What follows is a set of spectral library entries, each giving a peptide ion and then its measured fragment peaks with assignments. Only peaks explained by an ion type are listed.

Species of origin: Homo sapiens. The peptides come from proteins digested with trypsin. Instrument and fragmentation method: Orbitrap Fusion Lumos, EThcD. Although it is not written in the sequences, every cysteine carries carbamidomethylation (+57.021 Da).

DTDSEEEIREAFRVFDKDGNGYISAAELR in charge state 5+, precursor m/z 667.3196
488.282	25	y4
565.208	26	c5
630.329	20	z6
689.345	34	z13 2+
695.665	21	c17 3+
734.008	24	c18 3+
746.858	62	z14 2+
753.013	24	c19 3+
798.364	22	c13 2+
810.035	22	c21 3+
847.898	19	c14 2+
902.083	26	c23 3+
902.418	58	c23 3+ isotope
906.477	25	z8
921.433	100	c15 2+
931.091	29	c24 3+
947.470	19	y17-NH3 2+
954.772	29	c25 3+
978.454	23	c26 3+
978.946	53	c16 2+
1042.994	18	c17 2+
1043.492	32	c17 2+ isotope
1059.158	33	c28 3+
1059.494	86	c28 3+ isotope
1221.517	19	c10
1249.586	24	z12
1439.620	33	c12
1493.715	37	z14+H
Match probability: 99%

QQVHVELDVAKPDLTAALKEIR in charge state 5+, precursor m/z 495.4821
392.744	19	z7 2+
483.754	25	c8 2+
491.879	20	p-H2O 5+
492.079	29	p-NH3 5+
492.280	23	p-NH3 5+ isotope
503.636	43	z14 3+
508.975	40	y14 3+
524.776	19	b9 2+
529.321	22	z4
533.288	38	c9 2+
545.341	24	y4
568.807	64	c10 2+
622.687	18	z17 3+
669.897	100	z12 2+
677.906	16	y12 2+
681.380	45	c12 2+
692.060	73	c19 3+
705.415	81	z13 2+
713.428	42	y13 2+
735.078	18	c20 3+
738.389	54	c6
754.950	44	z14 2+
772.769	67	c21 3+
777.104	46	z21 3+
784.479	33	z7
845.959	62	c15 2+
851.472	41	c7
869.005	19	z16 2+
869.508	36	z16 2+ isotope
881.478	64	c16 2+
916.996	18	c17 2+
966.499	98	c8
973.541	21	c18 2+
974.040	32	c18 2+ isotope
1037.586	22	c19 2+
1038.089	44	c19 2+ isotope
1136.606	28	c10
1158.648	17	c21 2+
1159.152	35	c21 2+ isotope
1339.791	23	z12+H
1410.827	15	z13+H
Match probability: 99%